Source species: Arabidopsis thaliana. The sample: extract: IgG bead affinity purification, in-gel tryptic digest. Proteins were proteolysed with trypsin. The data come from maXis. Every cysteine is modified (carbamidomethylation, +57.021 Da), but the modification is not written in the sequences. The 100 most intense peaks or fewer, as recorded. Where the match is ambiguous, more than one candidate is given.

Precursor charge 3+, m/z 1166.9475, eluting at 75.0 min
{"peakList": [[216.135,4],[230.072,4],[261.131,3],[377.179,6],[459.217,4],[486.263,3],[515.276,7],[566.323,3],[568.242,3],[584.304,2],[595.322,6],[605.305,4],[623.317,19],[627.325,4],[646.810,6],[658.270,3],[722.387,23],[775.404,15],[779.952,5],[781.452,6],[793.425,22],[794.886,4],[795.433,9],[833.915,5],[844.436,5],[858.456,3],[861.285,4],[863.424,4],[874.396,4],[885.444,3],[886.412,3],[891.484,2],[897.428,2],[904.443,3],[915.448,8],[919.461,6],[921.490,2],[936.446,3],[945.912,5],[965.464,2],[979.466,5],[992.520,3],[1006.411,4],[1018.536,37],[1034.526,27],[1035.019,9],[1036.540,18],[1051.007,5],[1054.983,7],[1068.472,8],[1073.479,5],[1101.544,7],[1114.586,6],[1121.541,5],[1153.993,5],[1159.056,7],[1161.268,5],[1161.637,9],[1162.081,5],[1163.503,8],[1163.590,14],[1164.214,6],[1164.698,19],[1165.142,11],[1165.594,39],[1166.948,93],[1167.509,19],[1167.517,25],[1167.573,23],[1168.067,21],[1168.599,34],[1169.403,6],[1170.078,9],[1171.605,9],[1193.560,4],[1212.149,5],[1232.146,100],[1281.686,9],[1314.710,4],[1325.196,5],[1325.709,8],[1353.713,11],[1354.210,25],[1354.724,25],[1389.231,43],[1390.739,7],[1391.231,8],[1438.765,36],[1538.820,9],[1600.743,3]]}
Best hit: FFQSLVAGSVPVVVGPPNIEEFAPASDSFLHIK
How sure: 0.90
Formula: C165H248N38O46; Monoisotopic mass: 3497.8235 Da; Precursor error: -0.8 ppm; Stretches of unproven order: F1-Q3, S4-L5, P11-A23, P24-K33
Marked peaks: 1232.146 -> y_23++, 1166.948 -> p+++, 1389.231 -> y_27++, 1018.536 -> b_10-H2O, 1438.765 -> y_28++, 1168.599 -> y_11-NH3, 1354.210 -> y_26++ M+1, 722.387 -> b_6, 793.425 -> b_7, 623.317 -> b_5, 1036.540 -> b_10, 775.404 -> b_7-H2O, 1353.713 -> y_26++, 1281.686 -> y_24++, 1538.820 -> y_30++, 1325.709 -> y_25++ M+1, 919.461 -> b_9-H2O, 595.322 -> a_5, 1114.586 -> y_10, 1325.196 -> y_25++, 1161.268 -> p-NH3+++, 605.305 -> b_5-H2O, 1314.710 -> b_13-NH3, 584.304 -> y_11-H2O++